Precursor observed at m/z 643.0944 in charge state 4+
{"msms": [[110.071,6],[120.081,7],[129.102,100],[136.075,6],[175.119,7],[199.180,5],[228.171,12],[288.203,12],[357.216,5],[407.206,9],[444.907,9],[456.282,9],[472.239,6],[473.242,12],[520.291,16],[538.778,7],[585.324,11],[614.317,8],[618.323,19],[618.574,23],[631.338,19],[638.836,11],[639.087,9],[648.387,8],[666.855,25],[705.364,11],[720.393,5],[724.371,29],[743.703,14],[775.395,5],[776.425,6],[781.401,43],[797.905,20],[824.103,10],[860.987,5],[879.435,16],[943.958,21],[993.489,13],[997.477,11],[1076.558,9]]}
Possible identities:
- IIVKDCVLGASHDDAVNVHGTHLR, 60%
Fragment ions:
imm(H)	110.07
y1+	175.12
a2+	199.18
y2+	288.20
precursor-NH3++++	638.84
precursor-NH3++++ isotope	639.09
y6+	720.39

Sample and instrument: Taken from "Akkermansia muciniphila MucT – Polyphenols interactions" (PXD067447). In terms of species, the sample is from Akkermansia muciniphila ATCC BAA-835. The sample: strain: MucT (ATCC BAA-835); material: cells; medium: basal medium; treatment: vehicle control; time: 21 h. The protein sample was treated with trypsin for digestion. Precursors were fragmented using HCD; instrument: Orbitrap Exploris 480.